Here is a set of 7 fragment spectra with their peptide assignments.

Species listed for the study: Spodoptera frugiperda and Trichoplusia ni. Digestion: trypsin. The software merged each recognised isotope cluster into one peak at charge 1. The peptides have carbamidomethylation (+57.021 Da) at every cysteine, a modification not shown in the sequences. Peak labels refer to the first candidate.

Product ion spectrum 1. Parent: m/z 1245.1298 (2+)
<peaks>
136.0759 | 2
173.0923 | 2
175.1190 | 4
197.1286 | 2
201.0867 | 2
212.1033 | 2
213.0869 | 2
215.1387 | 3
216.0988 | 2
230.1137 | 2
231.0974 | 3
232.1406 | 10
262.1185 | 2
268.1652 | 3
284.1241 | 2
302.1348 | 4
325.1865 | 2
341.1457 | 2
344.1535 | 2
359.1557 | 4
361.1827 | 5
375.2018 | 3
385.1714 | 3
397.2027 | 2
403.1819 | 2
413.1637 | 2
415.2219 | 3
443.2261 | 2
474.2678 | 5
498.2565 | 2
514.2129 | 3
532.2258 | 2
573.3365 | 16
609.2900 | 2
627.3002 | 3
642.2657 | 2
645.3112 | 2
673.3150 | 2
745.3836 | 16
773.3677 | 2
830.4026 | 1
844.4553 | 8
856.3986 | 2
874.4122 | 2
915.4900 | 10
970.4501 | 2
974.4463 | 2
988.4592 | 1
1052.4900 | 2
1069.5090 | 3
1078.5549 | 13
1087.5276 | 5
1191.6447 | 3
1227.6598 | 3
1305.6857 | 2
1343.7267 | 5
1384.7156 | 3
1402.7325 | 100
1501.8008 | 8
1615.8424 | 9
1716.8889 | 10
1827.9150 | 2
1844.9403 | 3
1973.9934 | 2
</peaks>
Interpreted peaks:
- y1, 175.12
- y2, 232.14
- y3, 361.18
- y4, 474.27
- y5, 573.34
- y7, 745.38
- y8, 844.46
- y9, 915.49
- y10, 1078.55
- y11, 1191.64
- y12, 1305.69
- y13, 1402.73
- y14, 1501.80
- y15, 1615.84
- y16, 1716.89
- y17, 1844.94
- y18, 1973.99
- b2, 215.14
- b4, 415.22
- b6, 645.31
- b7, 773.37
- b8, 874.41
- b9, 988.46
- b10, 1087.53
- y3-NH3, 344.15
- y13-H2O, 1384.72
- y17-NH3, 1827.92
- b2-H2O, 197.13
- b3-H2O, 268.17
- b5-H2O, 498.26
- b6-H2O, 627.30
- b8-H2O, 856.40
- b9-H2O, 970.45
- b10-H2O, 1069.51
- TA internal, 173.09
- AE internal, 201.09
- PN internal, 212.10
- ET-H2O internal, 213.09
- TN internal, 216.10
- QT internal, 230.11
- ET internal, 231.10
- TAE-H2O internal, 284.12
- TAE internal, 302.13
- PNI internal, 325.19
- TEQ-H2O internal, 341.15
- TEQ internal, 359.16
- TAET internal, 403.18
- QTNV internal, 443.23
- imm Y, 136.08
Possible sequences: {"ITAETEQTNVPNIYAVGDVLEGR": 0.99}
Share of listed intensity explained: 90%
Residues the ladder does not order: I1-T2, A3-E4, G17-D18

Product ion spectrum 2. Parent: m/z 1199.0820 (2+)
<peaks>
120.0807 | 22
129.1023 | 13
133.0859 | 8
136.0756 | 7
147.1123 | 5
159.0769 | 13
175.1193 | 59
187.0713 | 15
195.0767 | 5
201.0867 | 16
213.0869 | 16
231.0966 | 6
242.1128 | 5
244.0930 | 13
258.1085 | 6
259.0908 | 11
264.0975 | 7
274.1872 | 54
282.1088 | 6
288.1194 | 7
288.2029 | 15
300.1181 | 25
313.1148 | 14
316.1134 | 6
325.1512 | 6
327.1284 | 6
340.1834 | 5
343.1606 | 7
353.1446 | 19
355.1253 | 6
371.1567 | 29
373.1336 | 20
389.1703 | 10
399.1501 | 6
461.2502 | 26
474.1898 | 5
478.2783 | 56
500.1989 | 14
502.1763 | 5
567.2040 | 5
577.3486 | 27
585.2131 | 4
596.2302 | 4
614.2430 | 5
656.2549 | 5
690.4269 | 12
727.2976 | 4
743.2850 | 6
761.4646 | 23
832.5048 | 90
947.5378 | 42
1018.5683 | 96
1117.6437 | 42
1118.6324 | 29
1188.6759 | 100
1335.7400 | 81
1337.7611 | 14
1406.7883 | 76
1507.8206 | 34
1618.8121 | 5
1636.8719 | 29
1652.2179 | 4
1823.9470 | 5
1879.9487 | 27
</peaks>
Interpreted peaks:
- y1, 175.12
- y2, 288.20
- y3, 478.28
- y4, 577.35
- y5, 690.43
- y6, 761.46
- y7, 832.50
- y8, 947.54
- y9, 1018.57
- y10, 1117.64
- y11, 1188.68
- y12, 1335.74
- y13, 1406.79
- y14, 1507.82
- y15, 1636.87
- y18, 1879.95
- b2, 231.10
- b4, 389.17
- y3-NH3, 461.25
- b2-H2O, 213.09
- b3-H2O, 300.12
- b4-H2O, 371.16
- b5-H2O, 500.20
- b7-H2O, 614.24
- b8-H2O, 743.29
- SA internal, 159.08
- EG internal, 187.07
- AE internal, 201.09
- EGG internal, 244.09
- AEG internal, 258.11
- EE internal, 259.09
- SAE internal, 288.12
- GEE internal, 316.11
- EGGE internal, 373.13
- imm F, 120.08
Possible sequences: {"ETSAEGGEETAFAVADAALVW[Trp->Kynurenin]LR": 0.90}
Share of listed intensity explained: 80%
Residues the ladder does not order: E1-T2, S3-A4, G6-E8

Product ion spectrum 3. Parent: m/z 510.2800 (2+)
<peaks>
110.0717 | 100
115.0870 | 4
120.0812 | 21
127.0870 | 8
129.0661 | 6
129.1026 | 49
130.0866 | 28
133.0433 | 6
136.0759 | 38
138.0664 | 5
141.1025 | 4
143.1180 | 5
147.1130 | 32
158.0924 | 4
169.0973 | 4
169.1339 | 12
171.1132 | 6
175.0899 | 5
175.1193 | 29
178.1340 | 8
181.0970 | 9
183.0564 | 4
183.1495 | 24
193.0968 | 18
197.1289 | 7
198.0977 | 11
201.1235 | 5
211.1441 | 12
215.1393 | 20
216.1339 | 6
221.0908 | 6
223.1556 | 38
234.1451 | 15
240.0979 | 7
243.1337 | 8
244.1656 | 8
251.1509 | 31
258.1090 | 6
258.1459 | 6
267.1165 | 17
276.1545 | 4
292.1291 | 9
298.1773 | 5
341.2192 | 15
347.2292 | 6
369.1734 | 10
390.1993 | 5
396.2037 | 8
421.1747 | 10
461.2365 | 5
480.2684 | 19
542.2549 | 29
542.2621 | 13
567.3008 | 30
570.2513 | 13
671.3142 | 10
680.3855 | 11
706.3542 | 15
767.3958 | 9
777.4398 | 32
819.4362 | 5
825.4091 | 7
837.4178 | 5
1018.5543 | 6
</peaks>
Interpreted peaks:
- y1, 147.11
- y2, 234.15
- y3, 347.23
- y6, 767.40
- b2, 251.15
- b5, 671.31
- y1-H2O, 129.10
- y1-NH3, 130.09
- y2-H2O, 216.13
- b3-H2O, 396.20
- a2, 223.16
- YQE internal, 421.17
- imm H, 110.07
- imm Y, 136.08
Possible sequences: {"HLYQELSK as its M+2 isotope": 0.90}
Share of listed intensity explained: 41%
Residues the ladder does not order: H1-L2, Y3-E5

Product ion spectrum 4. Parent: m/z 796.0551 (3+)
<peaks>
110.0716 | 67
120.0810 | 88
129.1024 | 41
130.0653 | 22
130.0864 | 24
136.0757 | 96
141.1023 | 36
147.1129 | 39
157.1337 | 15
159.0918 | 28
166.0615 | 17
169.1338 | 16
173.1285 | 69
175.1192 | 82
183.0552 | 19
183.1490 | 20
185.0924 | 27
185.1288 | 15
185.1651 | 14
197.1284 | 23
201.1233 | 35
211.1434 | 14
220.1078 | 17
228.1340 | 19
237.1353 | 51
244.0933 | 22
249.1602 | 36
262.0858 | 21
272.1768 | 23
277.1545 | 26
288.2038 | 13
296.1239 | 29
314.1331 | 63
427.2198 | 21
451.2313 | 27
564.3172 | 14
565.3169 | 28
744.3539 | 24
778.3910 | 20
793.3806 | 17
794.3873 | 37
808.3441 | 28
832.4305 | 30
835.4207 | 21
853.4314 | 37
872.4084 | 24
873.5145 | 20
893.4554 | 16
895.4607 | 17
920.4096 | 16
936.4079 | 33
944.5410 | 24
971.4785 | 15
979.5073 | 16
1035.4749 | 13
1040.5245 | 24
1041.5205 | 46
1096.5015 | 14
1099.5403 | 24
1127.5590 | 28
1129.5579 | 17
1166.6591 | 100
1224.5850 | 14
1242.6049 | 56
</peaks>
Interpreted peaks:
- y1, 175.12
- y2, 288.20
- y6, 808.34
- y7, 936.41
- y8, 1035.47
- b2, 237.14
- b7, 853.43
- b7++, 427.22
- y6-CH4SO, 744.35
- y7-CH4SO, 872.41
- y8-CH4SO, 971.48
- y10-CH4SO, 1099.54
- b7-H2O, 835.42
- GAV internal, 228.13
- DAG internal, 244.09
- imm H, 110.07
- imm F, 120.08
- imm W, 159.09
Possible sequences: {"VHPVFSWIADAGAVQDEEM[Oxidation]LR": 0.90}
Share of listed intensity explained: 31%
Taxon: Spodoptera frugiperda
Residues the ladder does not order: V1-H2, P3-W7, I8-A13, D16-M19

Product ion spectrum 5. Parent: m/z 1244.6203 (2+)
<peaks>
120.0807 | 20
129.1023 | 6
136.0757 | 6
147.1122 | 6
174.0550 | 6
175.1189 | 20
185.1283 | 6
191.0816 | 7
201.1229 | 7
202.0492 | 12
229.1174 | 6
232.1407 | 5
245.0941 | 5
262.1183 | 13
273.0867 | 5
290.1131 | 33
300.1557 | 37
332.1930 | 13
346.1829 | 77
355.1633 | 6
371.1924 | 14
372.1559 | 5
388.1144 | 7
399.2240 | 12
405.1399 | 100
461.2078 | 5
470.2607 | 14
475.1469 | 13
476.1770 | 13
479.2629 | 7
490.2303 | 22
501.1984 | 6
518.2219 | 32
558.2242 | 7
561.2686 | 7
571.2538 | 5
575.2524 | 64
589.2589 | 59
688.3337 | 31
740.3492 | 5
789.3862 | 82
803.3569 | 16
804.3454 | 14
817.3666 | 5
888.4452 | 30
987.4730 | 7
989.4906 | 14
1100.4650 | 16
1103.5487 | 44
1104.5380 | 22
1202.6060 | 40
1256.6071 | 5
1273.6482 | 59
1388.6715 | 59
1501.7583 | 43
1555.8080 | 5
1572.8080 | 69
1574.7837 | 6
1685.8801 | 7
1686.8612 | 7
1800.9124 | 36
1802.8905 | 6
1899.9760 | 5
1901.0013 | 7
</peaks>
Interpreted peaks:
- y1, 175.12
- y2, 232.14
- y3, 346.18
- y4, 461.21
- y5, 575.25
- y7, 789.39
- y8, 888.45
- y9, 989.49
- y10, 1103.55
- y11, 1202.61
- y12, 1273.65
- y13, 1388.67
- y14, 1501.76
- y15, 1572.81
- y16, 1685.88
- y18, 1899.98
- b2, 290.11
- b3, 405.14
- b4, 518.22
- b5, 589.26
- b6, 688.33
- b7, 803.36
- b9, 987.47
- b17, 1800.91
- y5-NH3, 558.22
- y12-NH3, 1256.61
- b5-H2O, 571.25
- a1, 191.08
- a2, 262.12
- a4, 490.23
- a5, 561.27
- LA internal, 185.13
- TV internal, 201.12
- DL internal, 229.12
- ADL internal, 300.16
- ADLA internal, 371.19
- DLAV internal, 399.22
Possible sequences: {"W[Dioxidation]ADLAVDIALDAVNTVTINDNGR": 0.90}
Share of listed intensity explained: 82%
Taxon: Spodoptera frugiperda
Residues the ladder does not order: W1-A2

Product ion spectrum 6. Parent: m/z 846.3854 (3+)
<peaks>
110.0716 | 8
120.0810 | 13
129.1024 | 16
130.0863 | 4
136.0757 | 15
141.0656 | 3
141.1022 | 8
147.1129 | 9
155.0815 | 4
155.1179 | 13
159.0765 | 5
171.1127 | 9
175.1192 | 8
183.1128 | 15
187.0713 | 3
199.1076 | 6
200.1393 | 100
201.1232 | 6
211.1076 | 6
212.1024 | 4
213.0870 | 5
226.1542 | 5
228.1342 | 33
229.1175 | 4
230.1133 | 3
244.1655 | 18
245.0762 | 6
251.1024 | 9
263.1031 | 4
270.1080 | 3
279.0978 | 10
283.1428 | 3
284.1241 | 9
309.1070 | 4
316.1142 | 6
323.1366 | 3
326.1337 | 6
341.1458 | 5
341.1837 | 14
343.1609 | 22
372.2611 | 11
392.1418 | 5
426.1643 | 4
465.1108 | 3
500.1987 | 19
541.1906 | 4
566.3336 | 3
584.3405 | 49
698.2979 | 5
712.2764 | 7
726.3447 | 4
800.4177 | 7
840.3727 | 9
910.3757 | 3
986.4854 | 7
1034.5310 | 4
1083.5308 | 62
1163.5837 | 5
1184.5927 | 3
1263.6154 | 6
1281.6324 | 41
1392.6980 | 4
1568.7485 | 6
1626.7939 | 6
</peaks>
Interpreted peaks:
- y1, 147.11
- y2, 244.17
- y3, 372.26
- y5, 584.34
- y7, 800.42
- y9, 986.49
- y10, 1083.53
- y12, 1281.63
- y15, 1568.75
- b2, 228.13
- b3, 343.16
- y1-H2O, 129.10
- y1-NH3, 130.09
- y2-H2O, 226.15
- y5-H2O, 566.33
- y6-H2O++, 341.18
- y12-H2O, 1263.62
- b2-NH3, 211.11
- b3-NH3, 326.13
- a2, 200.14
- parent-NH3+++, 840.37
- GT-H2O internal, 141.07
- PG internal, 155.08
- GT internal, 159.08
- PT-CO internal, 171.11
- GE internal, 187.07
- PT internal, 199.11
- ID-CO internal, 201.12
- AGT-H2O internal, 212.10
- DP internal, 213.09
- ID internal, 229.12
- AGT internal, 230.11
- DE internal, 245.08
- DY-CO internal, 251.10
- FD internal, 263.10
- DY internal, 279.10
- PGE internal, 284.12
- DEA internal, 316.11
- DYF internal, 426.16
- PGETD internal, 500.20
- DYFD internal, 541.19
- imm F, 120.08
- imm Y, 136.08
Possible sequences: {"NIDYFDEAGTEPTPGETDPDKPK as its M+1 isotope": 0.99}
Share of listed intensity explained: 83%
Residues the ladder does not order: N1-I2, Y4-A8, G9-E11, P12-T13, G15-E16, T17-D18, P19-D20

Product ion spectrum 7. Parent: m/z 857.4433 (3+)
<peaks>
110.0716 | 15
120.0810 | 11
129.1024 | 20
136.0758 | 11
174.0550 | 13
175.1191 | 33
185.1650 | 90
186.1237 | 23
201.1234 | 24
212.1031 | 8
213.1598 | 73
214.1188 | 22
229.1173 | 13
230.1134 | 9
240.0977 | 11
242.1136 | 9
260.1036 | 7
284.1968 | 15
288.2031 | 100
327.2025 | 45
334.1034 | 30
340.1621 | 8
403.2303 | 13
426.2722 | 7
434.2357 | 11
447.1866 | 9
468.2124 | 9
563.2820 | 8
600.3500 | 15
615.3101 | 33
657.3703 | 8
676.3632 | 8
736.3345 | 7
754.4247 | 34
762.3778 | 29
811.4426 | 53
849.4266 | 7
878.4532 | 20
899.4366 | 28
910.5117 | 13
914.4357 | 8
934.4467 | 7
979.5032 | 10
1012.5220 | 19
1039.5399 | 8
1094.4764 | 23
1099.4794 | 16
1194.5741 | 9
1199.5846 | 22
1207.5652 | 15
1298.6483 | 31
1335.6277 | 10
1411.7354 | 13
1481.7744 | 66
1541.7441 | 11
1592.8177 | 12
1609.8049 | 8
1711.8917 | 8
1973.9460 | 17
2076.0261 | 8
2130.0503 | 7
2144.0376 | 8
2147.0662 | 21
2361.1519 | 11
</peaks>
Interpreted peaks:
- y1, 175.12
- y2, 288.20
- y3, 403.23
- y5, 615.31
- y6, 762.38
- y7, 899.44
- y8, 1012.52
- y13, 1481.77
- b2, 213.16
- b3, 284.20
- y14-NH3, 1592.82
- a2, 185.17
- TV internal, 201.12
- QT-H2O internal, 212.10
- DI internal, 229.12
- QT internal, 230.11
- imm H, 110.07
- imm F, 120.08
Possible sequences: {"VLATSMQQTQPTATVLHFPDDIR as its M+1 isotope": 0.99}
Share of listed intensity explained: 46%
Residues the ladder does not order: V1-L2, T4-Q10, P11-V15, P19-D20